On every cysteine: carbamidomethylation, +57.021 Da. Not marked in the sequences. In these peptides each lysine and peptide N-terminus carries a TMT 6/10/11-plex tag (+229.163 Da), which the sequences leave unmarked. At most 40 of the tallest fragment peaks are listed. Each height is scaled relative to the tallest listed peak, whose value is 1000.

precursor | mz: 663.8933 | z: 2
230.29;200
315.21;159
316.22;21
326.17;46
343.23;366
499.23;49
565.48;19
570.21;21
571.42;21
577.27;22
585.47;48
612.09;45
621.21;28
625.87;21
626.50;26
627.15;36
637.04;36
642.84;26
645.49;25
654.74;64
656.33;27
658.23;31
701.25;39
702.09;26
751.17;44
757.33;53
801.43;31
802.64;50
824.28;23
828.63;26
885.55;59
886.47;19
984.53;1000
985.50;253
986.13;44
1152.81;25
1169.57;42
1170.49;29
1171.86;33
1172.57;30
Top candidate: LPSVMAGVPAR (99%)
Chemical formula: C56[13C]4H104N15[15N]O15S; Monoisotopic mass: 1325.7692 Da; Explained intensity: 65%; Bonds covered: 4 of 10; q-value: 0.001; Protein: WD repeat-containing protein 62 (WDR62, O43379); Residues: 18-28; Residues whose order the peaks leave open: P2-V4, A6-G7, V8-R11
Marked peaks: 984.53 = y10, 343.23 = b1 or y3, 985.50 = y10 isotope, 315.21 = a1, 885.55 = b7, 757.33 = b5, 326.17 = y3-NH3, 701.25 = y7, 626.50 = b4, 570.21 = y6, 886.47 = b7 isotope

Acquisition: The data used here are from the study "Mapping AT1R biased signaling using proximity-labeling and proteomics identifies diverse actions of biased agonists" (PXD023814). Species sampled: Homo sapiens. Sample details: material: cells (streptavidin-enriched proximity-labeled proteins); genotype: doxycycline-inducible AT1R-APEX overexpression; extract: biotin-streptavidin enrichment; method: TMT multiplexed labeling, Orbitrap. The digestion used trypsin. Ion dissociation was performed by CID. Fragment tolerance: 0.5 m/z.